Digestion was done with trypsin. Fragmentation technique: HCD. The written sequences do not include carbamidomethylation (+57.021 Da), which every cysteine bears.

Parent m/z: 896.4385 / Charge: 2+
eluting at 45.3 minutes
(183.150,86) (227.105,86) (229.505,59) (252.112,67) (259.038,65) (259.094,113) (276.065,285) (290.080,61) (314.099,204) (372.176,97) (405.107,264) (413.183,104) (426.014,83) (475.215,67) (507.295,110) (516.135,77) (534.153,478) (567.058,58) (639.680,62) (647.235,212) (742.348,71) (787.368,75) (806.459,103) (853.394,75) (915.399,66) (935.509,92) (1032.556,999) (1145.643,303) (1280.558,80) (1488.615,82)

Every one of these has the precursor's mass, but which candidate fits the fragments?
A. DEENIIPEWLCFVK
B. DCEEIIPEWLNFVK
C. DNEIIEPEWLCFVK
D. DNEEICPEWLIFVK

Candidate B, DCEEIIPEWLNFVK. Per candidate, the matched b and y ions number 0 for A, 9 for B, 0 for C and 0 for D.

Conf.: near certain
Peak assignments: 507.295 -> y4; 806.459 -> y6 +WL; 935.509 -> y7 +E; 1032.556 -> y8 +P; 1145.643 -> y9 +I; 276.065 -> b2 +DC; 405.107 -> b3 +E; 534.153 -> b4 +E; 647.235 -> b5 +I; 516.135 -> b4-H2O; 227.105 -> internal-PE; 259.094 -> internal-EE; 290.080 -> internal-CE; 372.176 -> internal-EEI; 413.183 -> internal-PEW